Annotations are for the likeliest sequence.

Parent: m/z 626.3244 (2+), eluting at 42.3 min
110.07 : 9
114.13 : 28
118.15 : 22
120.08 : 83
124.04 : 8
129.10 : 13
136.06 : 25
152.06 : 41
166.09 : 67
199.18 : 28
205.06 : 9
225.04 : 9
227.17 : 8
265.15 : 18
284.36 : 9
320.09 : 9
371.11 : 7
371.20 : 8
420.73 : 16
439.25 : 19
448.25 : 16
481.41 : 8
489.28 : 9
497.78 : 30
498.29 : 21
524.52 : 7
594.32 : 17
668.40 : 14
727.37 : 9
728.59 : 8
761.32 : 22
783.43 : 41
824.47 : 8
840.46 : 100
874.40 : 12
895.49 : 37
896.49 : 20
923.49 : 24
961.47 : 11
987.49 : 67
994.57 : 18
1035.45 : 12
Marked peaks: y1 +F (166.09), y2 +V (265.15), b2 +IL (227.17), b6 (668.40), b7 +D (783.43), b8 +G (840.46), b8²⁺ (420.73), b9 +M(+15.99) (987.49), y9-CH4SO (961.47), b9-CH4SO (923.49), a2 (199.18), p-CH4SO²⁺ (594.32), internal GM(+15.99) (205.06), internal DGM(+15.99) (320.09), immonium F (120.08)
Sequences that fit:
* ILDRVADGM(+15.99)VF (0.99)
Molecular formula: C55H90N14O17S
Theoretical neutral mass: 1250.6329 Da
Error: +1.1 ppm
Intensity explained: 54%
Source protein: Poly [ADP-ribose] polymerase 1 (PARP1, P09874)
Position in protein: 279-289
Species: Homo sapiens
Stretches of unproven order: D3-A6

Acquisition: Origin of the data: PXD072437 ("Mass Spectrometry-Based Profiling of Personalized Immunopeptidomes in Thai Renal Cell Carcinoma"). Derived from Homo sapiens. Tissue pulverised and lysed; HLA class I complexes immunopurified with W6/32 antibody on Protein G; peptides eluted in 10% acetic acid; offline RP-HPLC into 11 pooled fractions; nano LC-MS/MS on Q Exactive, label-free. Recorded for this sample: material: kidney tumour tissue; clinical group: renal cell carcinoma; extract: HLA class I immunopeptides (W6/32 immunoprecipitation); fraction: 6. Enzyme field: none; sample not digested. These spectra were measured on Q Exactive HF.